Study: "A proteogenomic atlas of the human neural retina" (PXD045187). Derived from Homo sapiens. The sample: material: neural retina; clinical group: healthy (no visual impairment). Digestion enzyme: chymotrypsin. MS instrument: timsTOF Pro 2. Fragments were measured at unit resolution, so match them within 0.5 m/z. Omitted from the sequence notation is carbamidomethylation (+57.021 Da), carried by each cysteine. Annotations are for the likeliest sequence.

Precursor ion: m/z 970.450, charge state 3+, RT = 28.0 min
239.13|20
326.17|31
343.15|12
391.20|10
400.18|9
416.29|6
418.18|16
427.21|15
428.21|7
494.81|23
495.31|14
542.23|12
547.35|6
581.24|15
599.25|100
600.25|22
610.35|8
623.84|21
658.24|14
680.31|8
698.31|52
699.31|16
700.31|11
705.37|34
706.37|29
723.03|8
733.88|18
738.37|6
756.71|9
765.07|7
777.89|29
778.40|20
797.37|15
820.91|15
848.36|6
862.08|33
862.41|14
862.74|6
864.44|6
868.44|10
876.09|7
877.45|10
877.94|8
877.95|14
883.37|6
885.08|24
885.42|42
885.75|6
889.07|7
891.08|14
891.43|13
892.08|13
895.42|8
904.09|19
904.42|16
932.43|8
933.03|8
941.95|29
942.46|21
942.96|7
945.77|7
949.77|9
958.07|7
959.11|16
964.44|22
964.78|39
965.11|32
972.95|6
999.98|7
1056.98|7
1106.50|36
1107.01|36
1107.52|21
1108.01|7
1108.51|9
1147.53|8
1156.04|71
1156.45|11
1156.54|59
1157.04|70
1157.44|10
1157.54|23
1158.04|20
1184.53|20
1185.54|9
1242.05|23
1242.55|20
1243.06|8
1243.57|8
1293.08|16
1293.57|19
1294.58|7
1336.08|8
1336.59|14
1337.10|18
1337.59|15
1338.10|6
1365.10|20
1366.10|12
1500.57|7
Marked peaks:
  239.13 y2 +GY
  326.17 y3 +S
  427.21 y4 +T
  542.23 y5 +D
  599.25 y6 +G
  698.31 y7 +V
  797.37 y8 +V
  1156.54 y11 +EDD
  1500.57 y15
  494.81 b8^2+
  623.84 b10^2+ +EE
  733.88 b12^2+ +YG
  820.91 b14^2+ +SS
  877.45 b15^2+ +L
  941.95 b16^2+ +E
  1056.98 b18^2+ +DD
  1106.50 b19^2+ +V
  1156.04 b20^2+ +V
  1184.53 b21^2+ +G
  1242.05 b22^2+ +D
  1293.08 b23^2+ +T
  862.08 b23^3+
  1336.59 b24^2+ +S
  891.43 b24^3+
  1365.10 b25^2+ +G
  581.24 y6-18
  680.31 y7-18
  868.44 b15-18^2+
  933.03 b16-18^2+
  705.37 b11^2+ or b18^3+
  964.78 parent-18^3+
  600.25 y6 M+1
  699.31 y7 M+1
Assignment: RAIKQVYEEEYGSSLEDDVVGDTSGY (high)
Intensity explained: 47% | Cleavages seen: 15 of 25 | Protein match: Annexin A5 (ANXA5, P08758) | Protein positions: 123-148 | Protein's organism: Homo sapiens | Precursor neutral mass: 2908.328 Da | Order taken from the database: R1-E8